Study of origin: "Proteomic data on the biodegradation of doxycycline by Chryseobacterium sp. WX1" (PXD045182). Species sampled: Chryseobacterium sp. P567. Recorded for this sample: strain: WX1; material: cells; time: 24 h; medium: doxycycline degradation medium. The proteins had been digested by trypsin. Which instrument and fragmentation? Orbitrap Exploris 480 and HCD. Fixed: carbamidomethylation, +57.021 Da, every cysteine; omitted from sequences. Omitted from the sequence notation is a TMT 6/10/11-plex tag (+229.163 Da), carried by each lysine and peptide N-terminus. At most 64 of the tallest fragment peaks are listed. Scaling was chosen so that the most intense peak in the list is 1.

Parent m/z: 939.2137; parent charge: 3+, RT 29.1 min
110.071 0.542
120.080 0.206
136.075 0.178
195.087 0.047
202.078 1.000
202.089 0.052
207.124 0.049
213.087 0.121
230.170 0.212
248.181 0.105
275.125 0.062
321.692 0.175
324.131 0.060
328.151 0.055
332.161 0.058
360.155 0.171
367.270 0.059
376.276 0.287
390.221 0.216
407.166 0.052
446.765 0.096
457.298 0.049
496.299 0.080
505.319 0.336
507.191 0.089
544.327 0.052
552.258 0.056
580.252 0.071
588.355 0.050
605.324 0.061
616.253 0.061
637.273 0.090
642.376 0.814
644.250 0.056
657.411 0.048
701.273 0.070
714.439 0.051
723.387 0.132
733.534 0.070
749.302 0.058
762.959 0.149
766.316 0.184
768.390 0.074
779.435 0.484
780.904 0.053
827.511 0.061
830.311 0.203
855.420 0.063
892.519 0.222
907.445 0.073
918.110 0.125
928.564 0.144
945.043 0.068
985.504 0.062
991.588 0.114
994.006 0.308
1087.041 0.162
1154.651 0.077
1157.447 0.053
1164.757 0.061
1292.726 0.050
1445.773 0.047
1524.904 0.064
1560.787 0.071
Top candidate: VQSIGLTPHEPLESHIDKK
Est. probability: 0.95
Could also be: none close
Modifications: only the fixed ones
Molecular formula: C118[13C]12H214N29[15N]3O36
Theoretical neutral mass: 2814.6212 Da
Precursor error: -0.7 ppm
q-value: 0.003
Termini: one end was not made by the enzyme
Order not shown by the fragments: V1-Q2, P8-E10, P11-D17
Annotated peaks: 110.071 (imm H); 230.170 (cleaved tag); 367.270 (y2++); 376.276 (y1); 457.298 (b2); 544.327 (b3); 657.411 (b4); 714.439 (b5); 733.534 (y2); 762.959 (y9++); 827.511 (b6); 928.564 (b7); 1524.904 (y9)